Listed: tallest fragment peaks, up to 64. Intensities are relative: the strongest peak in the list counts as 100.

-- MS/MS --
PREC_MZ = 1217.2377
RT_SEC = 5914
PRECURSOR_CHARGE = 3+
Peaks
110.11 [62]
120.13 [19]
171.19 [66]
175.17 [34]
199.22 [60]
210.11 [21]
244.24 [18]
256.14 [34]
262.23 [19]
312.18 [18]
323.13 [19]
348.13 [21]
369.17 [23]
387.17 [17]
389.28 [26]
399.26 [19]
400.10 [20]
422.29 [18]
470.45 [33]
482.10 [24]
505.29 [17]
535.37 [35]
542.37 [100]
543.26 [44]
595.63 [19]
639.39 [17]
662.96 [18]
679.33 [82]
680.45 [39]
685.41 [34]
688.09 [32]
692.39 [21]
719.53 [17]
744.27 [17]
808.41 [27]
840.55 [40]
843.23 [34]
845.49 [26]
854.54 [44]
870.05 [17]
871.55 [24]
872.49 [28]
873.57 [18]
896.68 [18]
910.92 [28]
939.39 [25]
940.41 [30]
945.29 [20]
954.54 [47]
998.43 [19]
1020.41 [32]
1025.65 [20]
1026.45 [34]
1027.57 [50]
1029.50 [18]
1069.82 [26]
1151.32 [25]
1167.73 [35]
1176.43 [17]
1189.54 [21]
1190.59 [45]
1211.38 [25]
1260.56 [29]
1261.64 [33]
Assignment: ENRPGYPAIAISDVSHISC[Carbamidomethyl]VSNDFGYDYIFSR
Match probability: 0.90
Mods: carbamidomethylation on C19
Monoisotopic mass: 3648.6943 Da
Error: -0.8 ppm
Matched intensity: 29%
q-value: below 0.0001
Observed mass: 3648.691 Da
Order not fixed by the main ion series: E1-R3, P4-I9, I11-H16, C19-D23, Y26-D27, Y28-F30
What each peak is: 110.11: immonium H, 954.54: b18++, 854.54: b16++, 1167.73: y9, 535.37: b10++, 685.41: y5, 175.17: y1, 1020.41: y8, 910.92: b17++, 845.49: b16-H2O++, 1211.38: precursor-H2O+++, 1025.65: b19-H2O++, 400.10: b3, 120.13: immonium F, 262.23: y2, 998.43: b9, 896.68: b25+++, 244.24: b2 or y2-H2O, 505.29: y4-NH3

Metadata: Sample species: Salmonella phage SPN3US. Sample details: material: cells; medium: M9CA medium with glucose. Digested with trypsin. Analysis was carried out on Orbitrap Fusion Lumos. Fragment tolerance: 0.5 m/z.